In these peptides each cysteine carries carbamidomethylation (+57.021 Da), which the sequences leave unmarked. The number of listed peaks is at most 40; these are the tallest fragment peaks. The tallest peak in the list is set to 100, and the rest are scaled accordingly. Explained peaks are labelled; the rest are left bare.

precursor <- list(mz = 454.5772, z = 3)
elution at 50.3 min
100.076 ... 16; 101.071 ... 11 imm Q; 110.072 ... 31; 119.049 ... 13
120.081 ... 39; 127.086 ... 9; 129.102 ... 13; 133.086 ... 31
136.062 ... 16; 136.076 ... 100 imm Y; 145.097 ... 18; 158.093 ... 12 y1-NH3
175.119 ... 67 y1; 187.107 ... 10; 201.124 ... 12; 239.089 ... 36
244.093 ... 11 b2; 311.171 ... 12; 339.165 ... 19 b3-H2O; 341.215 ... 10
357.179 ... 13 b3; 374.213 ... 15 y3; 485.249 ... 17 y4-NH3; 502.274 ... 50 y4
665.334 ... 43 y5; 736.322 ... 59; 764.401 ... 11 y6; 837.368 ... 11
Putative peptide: ENLLQVYQQAR (very high)
Intensity explained: 52%
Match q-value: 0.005
Peptide ends: one end was not made by the enzyme
Residues the ladder does not order: E1-N2, L4-Q5, Q9-A10

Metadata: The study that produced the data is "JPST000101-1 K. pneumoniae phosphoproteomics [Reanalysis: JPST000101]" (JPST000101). Species sampled: Klebsiella pneumoniae. Bacterial proteins digested, phosphopeptides enriched, analysed by LC-MS/MS on a TripleTOF 5600. The sample: extract: phosphopeptide enrichment. The enzyme used for digestion was trypsin. Mass spectrometer used: TripleTOF 5600.